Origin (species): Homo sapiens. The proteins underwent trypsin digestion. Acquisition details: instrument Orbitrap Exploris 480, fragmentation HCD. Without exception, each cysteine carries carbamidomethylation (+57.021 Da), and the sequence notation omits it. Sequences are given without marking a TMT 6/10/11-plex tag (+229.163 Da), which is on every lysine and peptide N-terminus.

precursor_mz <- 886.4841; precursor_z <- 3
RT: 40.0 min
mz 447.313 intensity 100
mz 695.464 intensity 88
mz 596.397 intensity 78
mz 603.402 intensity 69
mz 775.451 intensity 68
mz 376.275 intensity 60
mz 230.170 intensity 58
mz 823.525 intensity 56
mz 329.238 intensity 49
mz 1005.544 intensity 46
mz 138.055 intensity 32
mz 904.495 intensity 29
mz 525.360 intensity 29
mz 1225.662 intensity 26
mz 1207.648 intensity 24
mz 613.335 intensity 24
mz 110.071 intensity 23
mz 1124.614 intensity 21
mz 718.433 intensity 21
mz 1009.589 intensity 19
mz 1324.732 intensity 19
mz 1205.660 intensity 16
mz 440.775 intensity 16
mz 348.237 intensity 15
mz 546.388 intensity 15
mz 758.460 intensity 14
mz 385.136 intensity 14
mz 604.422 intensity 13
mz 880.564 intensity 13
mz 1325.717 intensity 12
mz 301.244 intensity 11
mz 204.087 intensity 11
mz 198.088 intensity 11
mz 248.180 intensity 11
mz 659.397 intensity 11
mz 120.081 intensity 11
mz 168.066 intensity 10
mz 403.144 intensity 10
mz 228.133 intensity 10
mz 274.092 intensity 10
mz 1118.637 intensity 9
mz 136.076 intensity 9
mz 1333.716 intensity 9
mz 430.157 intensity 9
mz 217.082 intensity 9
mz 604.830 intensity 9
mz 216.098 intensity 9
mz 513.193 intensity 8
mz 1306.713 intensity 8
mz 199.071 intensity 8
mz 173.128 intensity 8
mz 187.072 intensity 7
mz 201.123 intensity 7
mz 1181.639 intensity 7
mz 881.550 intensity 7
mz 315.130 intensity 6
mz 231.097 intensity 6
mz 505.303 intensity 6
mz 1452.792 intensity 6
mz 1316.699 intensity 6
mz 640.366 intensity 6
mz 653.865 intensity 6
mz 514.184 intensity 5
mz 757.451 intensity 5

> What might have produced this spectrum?
VPVAVQGEDTVQSLTQ(deam)GDGVAK
Confidence: 99%

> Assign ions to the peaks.
y1 +K	376.275
y2 +A	447.313
y4 +GV	603.402
y5 +D	718.433
y6 +G	775.451
y7 +Q(deam)	904.495
y8 +T	1005.544
y10 +SL	1205.660
y11 +Q	1333.716
b1 +V	329.238
b3 +PV	525.360
b4 +A	596.397
b5 +V	695.464
b6 +Q	823.525
b8 +GE	1009.589
b9 +D	1124.614
b10 +T	1225.662
b11 +V	1324.732
b12 +Q	1452.792
y11-NH3	1316.699
b10-H2O	1207.648
b11-H2O	1306.713
a1	301.244
internal-TV-CO	173.128
internal-GE	187.072
internal-QS-H2O	198.088
internal-DT-H2O	199.071
internal-TV	201.123
internal-QS	216.098
internal-DT	217.082
internal-VQ	228.133
internal-TQ(deam)	231.097
internal-QGE	315.130
internal-GEDT	403.144
internal-QGED	430.157
tag ion	230.170

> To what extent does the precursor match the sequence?
The theoretical m/z is 886.4848, which gives an error of -0.8 ppm.

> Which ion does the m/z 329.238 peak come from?
m/z 329.238 is identified as b1, representing the first residue (V), charge 1+.

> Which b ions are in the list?
b1, b3, b4, b5, b6, b8, b9, b10, b11 and b12.